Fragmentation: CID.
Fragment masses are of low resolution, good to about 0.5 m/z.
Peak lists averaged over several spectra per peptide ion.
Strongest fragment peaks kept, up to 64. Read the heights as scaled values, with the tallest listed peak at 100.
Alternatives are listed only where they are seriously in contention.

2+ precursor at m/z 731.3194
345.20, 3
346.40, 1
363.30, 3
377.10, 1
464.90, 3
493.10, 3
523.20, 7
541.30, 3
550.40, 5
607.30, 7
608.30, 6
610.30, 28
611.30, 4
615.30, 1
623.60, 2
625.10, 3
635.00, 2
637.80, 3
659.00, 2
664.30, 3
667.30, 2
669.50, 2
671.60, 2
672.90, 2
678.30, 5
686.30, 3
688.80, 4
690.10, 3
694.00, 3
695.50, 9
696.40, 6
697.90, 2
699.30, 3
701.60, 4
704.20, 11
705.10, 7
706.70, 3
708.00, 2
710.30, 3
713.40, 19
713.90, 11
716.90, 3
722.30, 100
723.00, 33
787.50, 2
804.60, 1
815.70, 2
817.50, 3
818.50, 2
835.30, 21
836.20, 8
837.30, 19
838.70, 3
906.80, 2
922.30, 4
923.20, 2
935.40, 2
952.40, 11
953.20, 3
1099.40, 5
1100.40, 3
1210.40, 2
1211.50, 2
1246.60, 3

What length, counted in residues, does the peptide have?
It has 12 residues.

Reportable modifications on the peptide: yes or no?
Yes, it carries carbamidomethylation on C9.

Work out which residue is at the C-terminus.
Lysine, written K.

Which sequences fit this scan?
QSFFDNISC[+57.0215]ESK (99%)

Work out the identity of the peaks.
493.10 = b4-NH3 | 523.20 = y4 | 607.30 = b5-H2O | 610.30 = y5 | 611.30 = y5+i | 625.10 = b5 | 722.30 = p-H2O^2 | 835.30 = b7-NH3 | 836.20 = b7-NH3+i | 837.30 = y7 | 922.30 = b8-NH3 | 923.20 = b8-NH3+i | 935.40 = y8-NH3 | 952.40 = y8 | 1210.40 = b10-H2O | 1211.50 = b10-NH3 | 1246.60 = y10

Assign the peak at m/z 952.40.
m/z 952.40 is identified as y8, representing the last 8 residues (DNISCESK), charge 1+.

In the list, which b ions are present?
b5.